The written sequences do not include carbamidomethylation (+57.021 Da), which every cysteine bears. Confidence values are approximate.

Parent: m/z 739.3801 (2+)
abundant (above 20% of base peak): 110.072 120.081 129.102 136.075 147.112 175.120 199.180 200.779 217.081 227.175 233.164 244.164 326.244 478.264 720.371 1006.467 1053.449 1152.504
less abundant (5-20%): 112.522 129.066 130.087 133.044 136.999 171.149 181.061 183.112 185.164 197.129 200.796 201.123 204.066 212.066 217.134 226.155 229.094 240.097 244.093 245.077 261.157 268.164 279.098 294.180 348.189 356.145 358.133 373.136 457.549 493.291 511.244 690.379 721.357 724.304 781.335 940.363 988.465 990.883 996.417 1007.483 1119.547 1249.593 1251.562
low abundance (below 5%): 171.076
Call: LLVVGGGTGGCSMAAK [90%]
Monoisotopic mass: 1476.7429 Da
Explained intensity: 39%
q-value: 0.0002
From protein: Sulfide:quinone oxidoreductase, mitochondrial (LOC100577145, A0A7M7G8W4)
Organism: Apis mellifera
Neutral mass: 1476.746 Da
Matched peaks:
147.112 → y1 +K
724.304 → y7
781.335 → y8 +G
996.417 → y11 +GGT
1053.449 → y12 +G
1152.504 → y13 +V
1251.562 → y14 +V
227.175 → b2 +LL
326.244 → b3 +V
129.102 → y1-H2O
130.087 → y1-NH3
201.123 → y2-NH3
199.180 → a2
133.044 → immonium C(cam)

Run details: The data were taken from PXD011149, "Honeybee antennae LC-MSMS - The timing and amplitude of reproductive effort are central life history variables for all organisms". organism=Apis mellifera. Peptides were produced with trypsin as the protease. Data were collected on Q Exactive.